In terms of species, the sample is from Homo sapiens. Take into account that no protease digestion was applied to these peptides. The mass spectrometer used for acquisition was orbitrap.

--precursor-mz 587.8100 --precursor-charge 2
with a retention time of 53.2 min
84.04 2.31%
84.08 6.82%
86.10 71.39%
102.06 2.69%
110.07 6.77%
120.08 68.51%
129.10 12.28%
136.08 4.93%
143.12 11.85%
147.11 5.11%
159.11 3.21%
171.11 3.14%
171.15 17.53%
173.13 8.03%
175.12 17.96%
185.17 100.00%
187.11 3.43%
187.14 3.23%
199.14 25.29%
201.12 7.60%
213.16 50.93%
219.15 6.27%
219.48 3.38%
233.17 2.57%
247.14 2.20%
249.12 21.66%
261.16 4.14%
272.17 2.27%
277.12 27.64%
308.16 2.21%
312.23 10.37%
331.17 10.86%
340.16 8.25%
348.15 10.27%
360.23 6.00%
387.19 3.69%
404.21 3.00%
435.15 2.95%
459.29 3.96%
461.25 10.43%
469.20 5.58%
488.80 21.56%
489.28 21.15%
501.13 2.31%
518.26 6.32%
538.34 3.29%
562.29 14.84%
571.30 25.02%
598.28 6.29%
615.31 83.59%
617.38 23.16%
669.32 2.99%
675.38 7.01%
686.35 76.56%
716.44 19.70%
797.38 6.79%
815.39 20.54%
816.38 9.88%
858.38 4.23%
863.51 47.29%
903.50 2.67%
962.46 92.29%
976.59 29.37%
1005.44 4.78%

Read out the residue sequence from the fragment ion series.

The neutral mass calculated from the precursor m/z 587.8100 and charge 2+ is 1173.605 Da.

y series read C-terminus first; origin at water plus a proton (19.018):
y1 147.11: +128.09 = K
y3 404.21: +257.10 = possibly A + W, or E + Q
y4 518.26: +114.05 = N
y5 615.31: +97.05 = P
y6 686.35: +71.04 = A
y7 815.39: +129.04 = E
y8 962.46: +147.07 = F
Taking the last y ion from MH+ leaves 212.15 = possibly L/I + V

Start at 1.007 (a proton) and follow the b series from the N-terminus:
b2 213.16: +212.15 = possibly L/I + V
b3 360.23: +147.07 = F

Together the steps give <212.15>FEAPN<257.10>K, with each open stretch written as its mass.

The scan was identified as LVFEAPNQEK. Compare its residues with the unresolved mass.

212.15: LV, 212.152 by calculation
257.10: QE, 257.101 by calculation
Its calculated mass is 1173.603 Da, and the precursor gives 1173.605.

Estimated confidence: confident
Peak assignments: imm(E-H2O) 84.04, imm(K-NH3) 84.08, imm(L/I) 86.10, imm(E) 102.06, imm(F) 120.08, y_1-H2O+ 129.10, y_1+ 147.11, a_2+ 185.17, b_2+ 213.16, internal VF-CO 219.15, internal VF 247.14, internal FE-CO 249.12, internal FE 277.12, y_5++ 308.16, internal PNQ 340.16, internal FEA 348.15, b_3+ 360.23, y_3-NH3+ 387.19, y_3+ 404.21, internal PNQE 469.20, y_4+ 518.26, y_5-NH3+ 598.28, y_5+ 615.31, y_6-NH3+ 669.32, y_6+ 686.35, y_7-H2O+ 797.38, y_7+ 815.39, y_8+ 962.46
Probable second peptide in the scan: VVIFVKSVQR [z=2] - y_1+ 175.12, b_2+ 199.14, b_3+ 312.23, b_4+ 459.29, y_5+ 617.38, y_6+ 716.44, y_7+ 863.51, y_8+ 976.59